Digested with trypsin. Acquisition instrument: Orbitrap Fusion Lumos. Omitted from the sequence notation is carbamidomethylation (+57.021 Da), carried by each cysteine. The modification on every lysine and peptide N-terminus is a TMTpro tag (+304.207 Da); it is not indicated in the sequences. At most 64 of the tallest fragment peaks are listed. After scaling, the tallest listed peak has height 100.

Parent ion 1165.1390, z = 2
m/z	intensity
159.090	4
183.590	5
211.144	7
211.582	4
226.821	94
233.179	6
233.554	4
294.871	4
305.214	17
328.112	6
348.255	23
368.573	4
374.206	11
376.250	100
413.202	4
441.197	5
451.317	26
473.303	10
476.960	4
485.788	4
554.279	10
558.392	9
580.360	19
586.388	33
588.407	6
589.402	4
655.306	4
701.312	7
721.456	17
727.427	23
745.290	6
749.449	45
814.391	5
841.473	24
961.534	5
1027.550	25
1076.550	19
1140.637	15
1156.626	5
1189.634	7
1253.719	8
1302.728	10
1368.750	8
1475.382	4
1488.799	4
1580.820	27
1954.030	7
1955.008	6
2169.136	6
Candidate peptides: {"APLYPDDILWNFEK": "very strong, 99%"}
Mods: only the fixed ones | Order not fixed by the main ion series: P5-D6
Annotated peaks: 159.09: imm. W | 211.14: internal-PL | 305.21: intact tag | 328.11: internal-PDD | 348.26: a1 | 374.21: internal-PLY | 376.25: b1 | 441.20: internal-PDDI | 451.32: y1 | 473.30: b2 | 554.28: internal-PDDIL | 558.39: a3 | 580.36: y2 | 586.39: b3 | 701.31: internal-PLYPDD | 721.46: a4 | 727.43: y3 | 749.45: b4 | 841.47: y4 | 961.53: b6 | 1027.55: y5 | 1076.55: b7 | 1140.64: y6 | 1156.63: precursor-NH3²⁺ | 1189.63: b8 | 1253.72: y7 | 1302.73: b9 | 1368.75: y8 | 1488.80: b10 | 1580.82: y10 | 1954.03: y13